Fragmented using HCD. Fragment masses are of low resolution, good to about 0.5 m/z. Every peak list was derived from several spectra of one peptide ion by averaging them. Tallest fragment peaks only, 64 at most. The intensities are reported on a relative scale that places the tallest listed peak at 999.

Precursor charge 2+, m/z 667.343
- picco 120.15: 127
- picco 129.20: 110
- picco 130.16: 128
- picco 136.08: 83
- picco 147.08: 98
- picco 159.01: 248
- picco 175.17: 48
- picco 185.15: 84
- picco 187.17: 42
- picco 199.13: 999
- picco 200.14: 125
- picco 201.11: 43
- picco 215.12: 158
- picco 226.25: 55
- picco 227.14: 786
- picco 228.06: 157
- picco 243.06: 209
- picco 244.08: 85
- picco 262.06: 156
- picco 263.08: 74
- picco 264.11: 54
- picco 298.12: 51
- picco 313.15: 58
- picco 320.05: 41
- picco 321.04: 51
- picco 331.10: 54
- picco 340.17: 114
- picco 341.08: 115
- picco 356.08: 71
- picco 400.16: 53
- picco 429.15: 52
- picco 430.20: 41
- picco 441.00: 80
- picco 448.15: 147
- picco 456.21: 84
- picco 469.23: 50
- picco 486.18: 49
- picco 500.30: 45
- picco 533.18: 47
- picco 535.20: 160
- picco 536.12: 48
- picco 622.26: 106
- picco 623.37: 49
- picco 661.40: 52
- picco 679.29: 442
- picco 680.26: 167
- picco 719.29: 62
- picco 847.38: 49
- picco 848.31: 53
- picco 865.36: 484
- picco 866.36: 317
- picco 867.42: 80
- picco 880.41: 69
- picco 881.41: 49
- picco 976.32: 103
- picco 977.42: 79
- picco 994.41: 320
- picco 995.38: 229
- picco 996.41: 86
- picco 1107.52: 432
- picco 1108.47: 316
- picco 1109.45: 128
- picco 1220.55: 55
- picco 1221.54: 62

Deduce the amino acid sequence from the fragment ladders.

Neutral mass 1332.671 Da (precursor m/z 667.343, 2+).

Take water plus a proton (19.018) as the start and read the y series from the C-terminus:
y1 147.08: +128.06 = K/Q
y2 262.06: +114.98 = D
y3 448.15: +186.09 = W
y4 535.20: +87.05 = S
y5 622.26: +87.06 = S
y6 679.29: +57.03 = G
y7 865.36: +186.07 = W
y8 994.41: +129.05 = E
y9 1107.52: +113.11 = L/I
y10 1220.55: +113.03 = L/I
Gap from the last y ion to MH+: 113.13 = L/I

b fragments, read from the N-terminus, starting with one proton (1.007):
b2 227.14: +226.13 = a gap that fits E + P, or L/I + L/I (order open)
b4 469.23: +242.09 = a gap that fits E + L/I, or K/Q + N (order open)

It matches LLLEWGSSWDK, which is 1332.671 Da by calculation. These steps cannot tell L from I or K from Q.

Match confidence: confident
Annotation: a(2) at 199.13, b(2) at 227.14, y(7) at 865.36, y(6) at 679.29, y(9) at 1107.52, y(8) at 994.41, y(7) iso1 at 866.36, y(9) iso1 at 1108.47, immonium W at 159.01, y(8) iso1 at 995.38, y(6) iso1 at 680.26, y(4) at 535.20, y(2) at 262.06, y(3) at 448.15, b(3) or y(6)²⁺ at 340.17, y(5) at 622.26, y(8)-H2O at 976.32, y(1) at 147.08, y(10) at 1220.55, y(6)-H2O²⁺ at 331.10, y(7)-NH3 at 848.31, y(6)-H2O at 661.40, b(4) at 469.23, y(7)-H2O at 847.38, y(5) iso1 at 623.37, y(4) iso1 at 536.12